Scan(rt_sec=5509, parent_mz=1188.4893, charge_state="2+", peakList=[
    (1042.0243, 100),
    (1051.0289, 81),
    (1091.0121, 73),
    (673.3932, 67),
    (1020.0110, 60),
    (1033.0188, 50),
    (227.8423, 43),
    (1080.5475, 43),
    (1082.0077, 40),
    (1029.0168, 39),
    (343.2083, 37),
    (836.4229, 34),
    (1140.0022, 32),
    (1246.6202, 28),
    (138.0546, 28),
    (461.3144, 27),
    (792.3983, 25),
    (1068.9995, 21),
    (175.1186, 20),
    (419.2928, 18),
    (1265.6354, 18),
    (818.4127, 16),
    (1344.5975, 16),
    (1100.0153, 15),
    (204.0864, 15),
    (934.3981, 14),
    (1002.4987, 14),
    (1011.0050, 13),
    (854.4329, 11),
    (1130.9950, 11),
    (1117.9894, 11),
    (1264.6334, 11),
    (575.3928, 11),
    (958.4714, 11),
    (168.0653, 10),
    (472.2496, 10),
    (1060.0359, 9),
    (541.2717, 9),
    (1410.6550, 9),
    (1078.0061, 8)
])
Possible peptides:
1. [+304.2071]-RPDHSGGS[+79.9663]PS[+79.9663]PPTS[+79.9663]EPAR: tentative
2. [+304.2071]-RPDHS[+79.9663]GGSPS[+79.9663]PPTS[+79.9663]EPAR: speculative
3. [+304.2071]-RPDHSGGS[+79.9663]PS[+79.9663]PPT[+79.9663]SEPAR: speculative
Protein match: Smad nuclear-interacting protein 1 (SNIP1, Q8TAD8); Species: Homo sapiens; Observed mass: 2374.964 Da
Identified fragments (first sequence): y(1) (175.1186), y(3) (343.2083), y(4) (472.2496), y(8) (934.3981), b(1) (461.3144), b(3) (673.3932), y(5)-H3PO4 (541.2717), y(8)-H3PO4 (836.4229), b(8)-H3PO4 (1080.5475), b(10)-H3PO4 (1344.5975)

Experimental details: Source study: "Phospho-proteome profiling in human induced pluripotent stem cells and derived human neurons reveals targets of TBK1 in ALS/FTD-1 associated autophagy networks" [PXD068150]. Sample: Homo sapiens. The sample: method: TMTpro 18-plex, Orbitrap HCD MS2. The protein sample was treated with trypsin for digestion. Fragmentation mode: HCD.